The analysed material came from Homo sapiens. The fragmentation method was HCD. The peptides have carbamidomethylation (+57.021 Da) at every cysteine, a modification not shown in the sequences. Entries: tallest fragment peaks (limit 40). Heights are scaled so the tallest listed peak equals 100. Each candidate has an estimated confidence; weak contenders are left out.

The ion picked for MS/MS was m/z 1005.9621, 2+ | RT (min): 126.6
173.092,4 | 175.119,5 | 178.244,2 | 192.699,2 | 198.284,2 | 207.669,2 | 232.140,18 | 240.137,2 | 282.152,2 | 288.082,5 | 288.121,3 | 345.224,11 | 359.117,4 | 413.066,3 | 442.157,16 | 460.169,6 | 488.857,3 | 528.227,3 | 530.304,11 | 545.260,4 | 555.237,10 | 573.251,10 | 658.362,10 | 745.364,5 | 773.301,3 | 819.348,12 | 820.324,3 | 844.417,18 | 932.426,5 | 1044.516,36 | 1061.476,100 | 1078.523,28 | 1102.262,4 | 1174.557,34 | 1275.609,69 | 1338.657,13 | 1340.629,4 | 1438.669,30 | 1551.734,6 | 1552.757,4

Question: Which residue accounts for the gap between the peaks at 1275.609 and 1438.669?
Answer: Gap of 163.060 observed, consistent with residue mass 163.063 for tyrosine (Y).

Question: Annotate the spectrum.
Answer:
y1: 175.12
y2: 232.14
y3: 345.22
y5: 530.30
y6: 658.36
y10: 1061.48
y11: 1174.56
y12: 1275.61
y13: 1438.67
b2: 173.09
b3: 288.12
b5: 460.17
b6: 573.25
b5-H2O: 442.16
b6-H2O: 555.24
b8-H2O: 819.35
b9-H2O: 932.43
a6: 545.26
internal DGD: 288.08
internal ADGD: 359.12

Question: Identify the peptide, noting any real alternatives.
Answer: TADGDLYTLGCGEQGQLGR, probability 0.99

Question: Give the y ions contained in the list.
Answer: y1, y2, y3, y5, y6, y10, y11, y12 and y13.